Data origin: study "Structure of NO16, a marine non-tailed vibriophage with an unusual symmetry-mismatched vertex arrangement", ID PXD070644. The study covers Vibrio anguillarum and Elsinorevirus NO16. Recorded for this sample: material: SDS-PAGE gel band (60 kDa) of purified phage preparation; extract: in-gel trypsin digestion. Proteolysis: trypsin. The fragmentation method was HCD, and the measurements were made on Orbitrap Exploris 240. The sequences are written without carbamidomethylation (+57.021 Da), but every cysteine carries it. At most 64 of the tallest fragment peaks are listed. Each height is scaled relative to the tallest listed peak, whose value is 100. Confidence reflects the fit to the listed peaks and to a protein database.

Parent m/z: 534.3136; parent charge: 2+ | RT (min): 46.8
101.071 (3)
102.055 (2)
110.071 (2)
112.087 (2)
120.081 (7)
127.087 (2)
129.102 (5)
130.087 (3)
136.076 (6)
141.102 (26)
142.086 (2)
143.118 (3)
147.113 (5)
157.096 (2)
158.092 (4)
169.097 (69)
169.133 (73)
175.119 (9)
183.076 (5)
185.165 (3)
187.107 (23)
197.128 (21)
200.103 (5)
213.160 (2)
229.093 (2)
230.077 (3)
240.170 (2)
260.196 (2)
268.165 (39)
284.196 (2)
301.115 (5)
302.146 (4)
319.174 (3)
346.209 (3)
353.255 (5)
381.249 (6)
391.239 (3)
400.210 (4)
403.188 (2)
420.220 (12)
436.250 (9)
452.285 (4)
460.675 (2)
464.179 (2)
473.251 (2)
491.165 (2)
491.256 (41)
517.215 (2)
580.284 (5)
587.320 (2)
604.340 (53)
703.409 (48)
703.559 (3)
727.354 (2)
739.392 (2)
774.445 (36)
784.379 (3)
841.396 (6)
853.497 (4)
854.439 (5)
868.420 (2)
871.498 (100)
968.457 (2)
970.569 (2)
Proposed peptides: {"PVPAVIATSGR": "99%"}
Calculated monoisotopic mass: 1066.6135 Da
Error: -0.8 ppm
Explained intensity: 80%
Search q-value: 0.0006
What each peak is:
| m/z | ion |
|---|---|
| 175.119 | y1 |
| 319.174 | y3 |
| 420.220 | y4 |
| 491.256 | y5 |
| 604.340 | y6 |
| 703.409 | y7 |
| 774.445 | y8 |
| 871.498 | y9 |
| 436.250 | y9(2+) |
| 970.569 | y10 |
| 197.128 | b2 |
| 158.092 | y1-NH3 |
| 302.146 | y3-NH3 |
| 473.251 | y5-H2O |
| 587.320 | y6-NH3 |
| 169.133 | a2 |
| 141.102 | int. PA-CO |
| 169.097 | int. PA |
| 185.165 | int. VI-CO |
| 213.160 | int. VI |
| 268.165 | int. VPA |
| 284.196 | int. AVI |
| 381.249 | int. PAVI |
| 452.285 | int. PAVIA |
| 112.087 | immonium R-NH3 |